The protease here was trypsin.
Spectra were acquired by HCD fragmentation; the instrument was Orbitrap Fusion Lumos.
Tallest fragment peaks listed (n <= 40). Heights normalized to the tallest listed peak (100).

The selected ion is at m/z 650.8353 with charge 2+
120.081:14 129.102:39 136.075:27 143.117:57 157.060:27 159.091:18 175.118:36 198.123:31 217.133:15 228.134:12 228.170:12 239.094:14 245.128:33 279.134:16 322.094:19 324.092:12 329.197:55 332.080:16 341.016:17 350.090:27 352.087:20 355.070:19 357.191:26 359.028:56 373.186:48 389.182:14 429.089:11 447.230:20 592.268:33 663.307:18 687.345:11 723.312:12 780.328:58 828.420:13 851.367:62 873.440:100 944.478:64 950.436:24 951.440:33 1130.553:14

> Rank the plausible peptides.
[Carbamidomethyl]-LWAPITDSNAR
Match confidence: 0.85
Next best: -

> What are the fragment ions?
| m/z | ion |
|---|---|
| 143.117 | a1 |
| 159.091 | W immonium |
| 175.118 | y1 |
| 329.197 | a2 |
| 357.191 | b2 |
| 447.230 | y4 |
| 663.307 | y6 |
| 873.440 | y8 |
| 944.478 | y9 |
| 1130.553 | y10 |